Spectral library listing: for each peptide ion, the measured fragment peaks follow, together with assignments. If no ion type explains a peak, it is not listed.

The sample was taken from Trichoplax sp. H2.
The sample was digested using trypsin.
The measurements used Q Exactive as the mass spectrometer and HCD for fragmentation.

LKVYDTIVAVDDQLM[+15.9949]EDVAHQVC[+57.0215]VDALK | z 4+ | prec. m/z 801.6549
(231.06,13) internal-DD;
(242.15,4) internal-QL;
(242.18,19) b2;
(244.09,15) internal-DQ;
(260.20,20) y2;
(286.14,16) internal-AVD;
(330.13,7) internal-VDD;
(331.23,43) y3;
(341.25,10) b3;
(359.12,23) internal-DDQ;
(378.16,4) internal-VYD;
(380.14,4) internal-YDT;
(401.16,7) internal-AVDD;
(417.24,4) b7++;
(429.23,9) y4-NH3;
(446.26,26) y4;
(466.77,16) b8++;
(472.20,8) internal-DDQL;
(479.21,4) internal-VYDT;
(493.22,7) internal-YDTI;
(502.29,14) b9++;
(504.32,5) b4;
(535.28,12) y9++;
(545.32,11) y5;
(570.79,8) y10++;
(619.34,10) b5;
(620.33,17) y11++;
(677.84,14) y12++;
(702.38,18) b6-H2O;
(705.36,34) y6;
(720.39,43) b6;
(733.35,8) y13-H2O++;
(742.36,31) y13++;
(783.88,27) y14-CH4SO++;
(804.42,25) y7;
(815.88,82) y14++;
(833.47,100) b7;
(872.42,46) y15++;
(914.53,8) b8-H2O;
(927.93,24) y16-NH3++;
(932.54,63) b8;
(936.45,20) y16++;
(961.97,7) y17-CH4SO++;
(993.97,26) y17++;
(1003.58,71) b9;
(1019.48,20) y18-CH4SO++;
(1042.47,10) y18-H2O++;
(1051.48,60) y18++;
(1069.54,33) y9;
(1101.02,19) y19++;
(1102.65,11) b10;
(1104.53,10) y20-CH4SO++;
(1136.53,27) y20++;
(1140.58,27) y10;
(1217.67,8) b11;
(1239.64,13) y11;
(1354.68,4) y12;
(1483.71,9) y13
Confidence: 0.99

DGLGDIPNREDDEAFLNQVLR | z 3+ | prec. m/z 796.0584
(173.05,8) b2;
(175.12,38) y1;
(228.13,10) internal-GLG;
(258.14,10) a3;
(286.14,23) b3;
(288.20,5) y2;
(343.16,16) b4;
(440.18,9) b5-H2O;
(458.19,24) b5;
(515.33,6) y4;
(553.26,9) b6-H2O;
(629.37,43) y5;
(727.30,8) internal-PNREDD;
(742.46,32) y6;
(749.32,7) b14++;
(790.05,7) parent-H2O+++;
(889.52,24) y7;
(899.94,10) y15-NH3++;
(908.45,100) y15++;
(960.55,8) y8;
(964.99,31) y16++;
(1022.50,7) y17++;
(1051.01,44) y18++
Confidence: 0.99

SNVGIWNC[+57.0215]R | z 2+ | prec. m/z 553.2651
(86.10,100) L/I immonium;
(87.06,5) N immonium;
(159.09,4) W immonium;
(174.09,5) a2;
(175.12,10) y1;
(185.06,5) b2-NH3;
(202.08,64) b2;
(301.15,8) b3;
(341.15,8) b4-NH3;
(358.17,7) b4;
(449.19,5) y3;
(635.27,26) y4;
(748.35,6) y5;
(805.38,23) y6;
(904.44,7) y7
Confidence: 0.99

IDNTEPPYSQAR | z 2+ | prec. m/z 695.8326
(136.08,11) Y immonium;
(175.12,8) y1;
(201.12,3) a2;
(229.12,9) b2;
(246.16,2) y2;
(313.11,10) internal-DNT-H2O;
(327.13,2) internal-NTE-H2O;
(331.12,3) internal-DNT;
(343.16,9) b3;
(345.14,2) internal-NTE;
(361.19,4) y6++;
(374.22,1) y3;
(409.71,36) y7++;
(426.20,9) b4-H2O;
(444.21,3) b4;
(460.16,3) internal-DNTE;
(461.25,3) y4;
(555.24,7) b5-H2O;
(556.23,6) b5-NH3;
(573.25,2) b5;
(721.36,10) y6;
(801.39,3) y7-NH3;
(818.41,100) y7;
(947.45,8) y8
Confidence: 0.99

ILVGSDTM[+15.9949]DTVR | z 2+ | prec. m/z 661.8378
(129.10,59) internal-VG-CO;
(157.10,8) internal-VG;
(158.09,2) y1-NH3;
(175.12,16) y1;
(185.16,10) internal-LV-CO;
(199.18,100) a2;
(213.16,3) internal-LV;
(227.18,89) b2;
(244.13,2) internal-VGS;
(274.19,5) y2;
(326.24,2) b3;
(359.16,2) internal-VGSD;
(375.23,6) y3;
(461.70,10) y8-H2O++;
(470.71,2) y8++;
(490.21,3) y9-H2O++;
(516.75,2) y10-CH4SO++;
(539.75,9) y10-H2O++;
(548.75,5) y10++;
(637.30,2) y5;
(674.34,5) y6-CH4SO;
(738.34,9) y6;
(853.36,6) y7;
(876.40,2) y8-CH4SO;
(933.42,20) y9-CH4SO;
(940.40,10) y8;
(979.42,2) y9-H2O;
(997.42,46) y9;
(1096.49,25) y10
Confidence: 0.99